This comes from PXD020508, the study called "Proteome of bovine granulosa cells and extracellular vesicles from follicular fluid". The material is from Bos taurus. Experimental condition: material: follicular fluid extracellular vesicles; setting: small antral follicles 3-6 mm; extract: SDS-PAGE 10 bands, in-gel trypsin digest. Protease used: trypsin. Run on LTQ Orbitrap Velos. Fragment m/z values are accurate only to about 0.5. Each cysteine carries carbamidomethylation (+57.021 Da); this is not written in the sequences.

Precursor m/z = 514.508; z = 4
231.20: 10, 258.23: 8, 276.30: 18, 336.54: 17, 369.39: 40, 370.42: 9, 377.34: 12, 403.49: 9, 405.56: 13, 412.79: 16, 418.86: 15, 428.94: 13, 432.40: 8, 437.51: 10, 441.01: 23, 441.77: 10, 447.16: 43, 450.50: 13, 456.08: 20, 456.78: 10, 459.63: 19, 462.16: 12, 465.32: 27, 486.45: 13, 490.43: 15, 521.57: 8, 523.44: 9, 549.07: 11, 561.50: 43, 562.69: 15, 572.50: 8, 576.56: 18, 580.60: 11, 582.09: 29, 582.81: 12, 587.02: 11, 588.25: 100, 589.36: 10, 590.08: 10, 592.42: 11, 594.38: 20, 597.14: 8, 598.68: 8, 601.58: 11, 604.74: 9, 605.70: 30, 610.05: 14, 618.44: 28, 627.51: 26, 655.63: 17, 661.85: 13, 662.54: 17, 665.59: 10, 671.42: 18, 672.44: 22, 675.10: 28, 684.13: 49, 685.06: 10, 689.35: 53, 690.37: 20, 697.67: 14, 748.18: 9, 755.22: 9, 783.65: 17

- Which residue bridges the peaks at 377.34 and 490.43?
  The difference is 113.09, which corresponds to leucine or isoleucine (L/I), residue mass 113.08.

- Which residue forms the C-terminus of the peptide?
  K, lysine.

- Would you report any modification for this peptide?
  No, none to report.

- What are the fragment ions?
  258.23,b2-H2O or y2-H2O
276.30,y2 or b2
377.34,y3
490.43,y4
561.50,y5
562.69,y5 13C
627.51,b11(2+)
662.54,b6
684.13,b12(2+)
689.35,y6
690.37,y6 13C
697.67,y12(2+)
748.18,b13(2+)
755.22,y13(2+)
783.65,b14(2+)

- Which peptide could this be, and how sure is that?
  FKEAADSEHHTLQALTEK (99%)

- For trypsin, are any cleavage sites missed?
  Missed sites: 1, after K2.

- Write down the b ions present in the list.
  b6, b11, b12, b13 and b14.

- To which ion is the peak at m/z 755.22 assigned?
  Identity of m/z 755.22: y13(2+) - the last 13 residues (DSEHHTLQALTEK), charge 2+.